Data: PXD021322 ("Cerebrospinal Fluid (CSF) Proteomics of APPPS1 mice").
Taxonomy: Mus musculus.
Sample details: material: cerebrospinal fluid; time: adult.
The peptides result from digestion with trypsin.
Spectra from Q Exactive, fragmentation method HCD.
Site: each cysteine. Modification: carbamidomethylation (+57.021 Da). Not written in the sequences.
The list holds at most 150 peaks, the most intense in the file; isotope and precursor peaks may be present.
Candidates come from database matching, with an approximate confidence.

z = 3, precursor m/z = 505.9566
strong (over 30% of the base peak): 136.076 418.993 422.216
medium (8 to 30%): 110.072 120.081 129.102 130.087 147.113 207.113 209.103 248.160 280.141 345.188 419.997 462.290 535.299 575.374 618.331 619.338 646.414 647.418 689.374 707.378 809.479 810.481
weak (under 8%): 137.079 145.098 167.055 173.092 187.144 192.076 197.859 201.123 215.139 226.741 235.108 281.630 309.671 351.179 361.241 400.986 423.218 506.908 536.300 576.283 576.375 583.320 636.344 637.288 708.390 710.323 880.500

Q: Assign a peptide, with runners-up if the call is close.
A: AHAAAITAYALTLTK (confidence 99%)

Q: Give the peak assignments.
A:
immonium H: 110.072
y1-H2O+: 129.102
y1-NH3+: 130.087
immonium Y: 136.076
immonium Y isotope: 137.079
int(TA-CO): 145.098
y1+: 147.113
int(TA): 173.092
int(IT-CO): 187.144
int(AY-CO): 207.113
b2+: 209.103
int(IT): 215.139
int(AY): 235.108
y2+: 248.160
b3+: 280.141
b7-H2O++: 309.671
b8-H2O++: 345.188
b4+: 351.179
y3+: 361.241
b5+: 422.216
b5+ isotope: 423.218
y4+: 462.290
b6+: 535.299
b6+ isotope: 536.300
y5+: 575.374
y5+ isotope: 576.375
b7-H2O+: 618.331
b7-H2O+ isotope: 619.338
b7+: 636.344
y6+: 646.414
y6+ isotope: 647.418
b8-H2O+: 689.374
b8+: 707.378
y7+: 809.479
y7+ isotope: 810.481
y8+: 880.500

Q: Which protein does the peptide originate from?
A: Complement C4-A (C4a, A0AAQ4VMX2), residues 1182 to 1196; the same sequence is also encoded elsewhere (other genes: 4).

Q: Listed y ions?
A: y1, y2, y3, y4, y5, y6, y7 and y8.

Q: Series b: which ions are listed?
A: b2, b3, b4, b5, b6, b7 and b8.